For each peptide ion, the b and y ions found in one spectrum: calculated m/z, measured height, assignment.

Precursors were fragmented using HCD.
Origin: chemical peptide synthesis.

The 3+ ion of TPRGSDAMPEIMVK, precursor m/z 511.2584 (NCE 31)
147.11;8 [y1]|199.11;4 [b2]|246.18;5 [y2]|307.65;3 [b6++]|343.17;5 [b7++]|355.21;1 [b3]|358.70;53 [y6++]|377.22;9 [y3]|
408.69;1 [b8++]|424.22;1 [y7++]|457.21;2 [b9++]|490.31;12 [y4]|499.26;1 [b5]|521.73;1 [b10++]|614.29;35 [b6]|619.35;10 [y5]|
685.33;100 [b7]|716.40;82 [y6]|816.37;20 [b8]|847.44;2 [y7]|1042.46;1 [b10]

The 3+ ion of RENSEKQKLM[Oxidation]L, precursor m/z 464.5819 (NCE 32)
132.10;18 [y1]|279.14;21 [y2]|286.15;13 [b2]|308.64;1 [b5++]|388.74;11 [y6++]|392.22;8 [y3]|400.19;26 [b3]|436.71;18 [b7++]|
487.23;65 [b4]|500.76;32 [b8++]|520.32;16 [y4]|557.30;49 [b9++]|616.27;100 [b5]|630.82;16 [b10++]|648.37;28 [y5]|744.36;29 [b6]|
776.47;21 [y6]|872.42;10 [b7]|1000.52;2 [b8]

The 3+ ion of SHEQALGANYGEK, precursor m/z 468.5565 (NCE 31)
147.11;7 [y1]|225.10;14 [b2]|241.60;4 [b4++]|276.16;2 [y2]|277.12;4 [b5++]|333.18;16 [y3]|354.14;9 [b3]|362.17;1 [b7++]|
369.67;2 [y7++]|482.20;36 [b4]|496.24;16 [y4]|553.24;95 [b5]|610.28;23 [y5]|666.32;6 [b6]|681.32;12 [y6]|723.34;9 [b7]|
738.34;100 [y7]|851.43;7 [y8]

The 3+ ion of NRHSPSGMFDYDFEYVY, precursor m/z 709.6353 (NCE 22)
182.08;30 [y1]|281.15;14 [y2]|434.20;1 [b8++]|444.21;2 [y3]|507.73;1 [b9++]|565.25;2 [b10++]|646.78;2 [b11++]|704.29;11 [b12++]|
777.83;9 [b13++]|842.35;85 [b14++]|923.88;100 [b15++]|973.41;47 [b16++]|1129.48;1 [b10]

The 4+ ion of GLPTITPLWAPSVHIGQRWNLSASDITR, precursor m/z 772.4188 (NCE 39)
171.11;55 [b2]|175.12;43 [y1]|268.17;11 [b3]|276.17;5 [y2]|369.21;11 [b4]|389.25;48 [y3]|482.30;3 [b5]|504.28;3 [y4]|
585.31;10 [y15+++]|591.31;6 [y5]|618.33;2 [y16+++]|662.35;5 [y6]|679.69;18 [y18+++]|703.37;9 [y19+++]|723.88;3 [y12++]|749.38;10 [y7]|
752.39;32 [y13++]|765.40;2 [y20+++]|808.93;44 [y14++]|835.44;4 [y22+++]|862.46;5 [y8]|877.46;27 [y15++]|926.99;6 [y16++]|970.51;12 [y17++]|
971.52;7 [b27+++]|976.51;4 [y9]|1019.03;100 [y18++]|1054.55;38 [y19++]|1056.08;6 [b19++]|1147.59;34 [y20++]|1162.59;5 [y10]|1204.14;7 [y21++]|
1252.66;8 [y22++]

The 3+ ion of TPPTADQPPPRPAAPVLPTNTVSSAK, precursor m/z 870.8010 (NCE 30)
199.11;33 [b2]|218.15;2 [y2]|296.16;7 [b3]|305.18;4 [y3]|392.21;12 [y4]|468.25;4 [b5]|491.28;3 [y5]|583.27;8 [b6]|
592.33;2 [y6]|711.33;10 [b7]|807.42;2 [y8]|853.96;8 [b17++]|902.01;17 [y18++]|902.49;15 [b18++]|904.47;25 [y9]|950.54;100 [y19++]|
1014.57;20 [y20++]|1072.08;19 [y21++]|1107.60;13 [y22++]|1158.12;11 [y23++]|1206.65;93 [y24++]|1213.68;6 [y12]